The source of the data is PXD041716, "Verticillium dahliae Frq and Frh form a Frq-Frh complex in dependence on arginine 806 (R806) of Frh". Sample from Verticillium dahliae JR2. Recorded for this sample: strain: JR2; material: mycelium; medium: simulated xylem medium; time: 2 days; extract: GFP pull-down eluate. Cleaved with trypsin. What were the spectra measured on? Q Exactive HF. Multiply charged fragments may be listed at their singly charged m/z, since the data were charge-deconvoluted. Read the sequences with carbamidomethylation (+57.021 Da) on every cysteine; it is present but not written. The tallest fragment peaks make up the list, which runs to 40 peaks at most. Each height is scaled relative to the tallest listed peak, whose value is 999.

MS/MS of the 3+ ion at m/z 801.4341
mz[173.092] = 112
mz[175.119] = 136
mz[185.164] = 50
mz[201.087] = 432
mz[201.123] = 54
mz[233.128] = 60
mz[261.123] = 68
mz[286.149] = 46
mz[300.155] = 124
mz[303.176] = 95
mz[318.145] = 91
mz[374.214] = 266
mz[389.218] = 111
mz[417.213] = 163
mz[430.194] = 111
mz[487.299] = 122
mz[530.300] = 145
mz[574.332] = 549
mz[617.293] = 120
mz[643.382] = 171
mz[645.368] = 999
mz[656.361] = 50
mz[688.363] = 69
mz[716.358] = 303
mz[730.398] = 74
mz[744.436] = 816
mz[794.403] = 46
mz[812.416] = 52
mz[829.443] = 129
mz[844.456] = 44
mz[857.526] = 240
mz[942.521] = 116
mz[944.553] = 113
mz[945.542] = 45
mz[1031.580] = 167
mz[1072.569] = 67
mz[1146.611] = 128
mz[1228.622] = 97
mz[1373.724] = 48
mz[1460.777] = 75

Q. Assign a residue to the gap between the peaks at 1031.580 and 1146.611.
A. The observed gap, 115.031, agrees with the residue mass of aspartate (D), 115.027.

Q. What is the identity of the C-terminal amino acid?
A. Residue: arginine (R).

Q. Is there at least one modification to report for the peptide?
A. No reportable modification.

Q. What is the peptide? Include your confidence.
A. AEVPYGVLLSGGLDSSLVASIAQR
How sure: very high

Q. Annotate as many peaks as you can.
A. a2 = 173.09 | y1 = 175.12 | b2 = 201.09 | int LS = 201.12 | int PY-CO = 233.13 | int PY = 261.12 | y2-NH3 = 286.15 | b3 = 300.16 | y2 = 303.18 | int PYG = 318.15 | y3 = 374.21 | int VPYG = 417.21 | y4 = 487.30 | int PYGVL = 530.30 | y5 = 574.33 | b6 = 617.29 | int PYGVLL = 643.38 | y6 = 645.37 | a7 = 688.36 | b7 = 716.36 | y7 = 744.44 | b8 = 829.44 | y8 = 857.53 | b9 = 942.52 | y9 = 944.55 | y10 = 1031.58 | y11 = 1146.61 | y15 = 1460.78

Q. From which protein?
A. asparagine synthase (glutamine-hydrolyzing) (BJF96_g2587, A0A2J8E0F2), residues 227 to 250.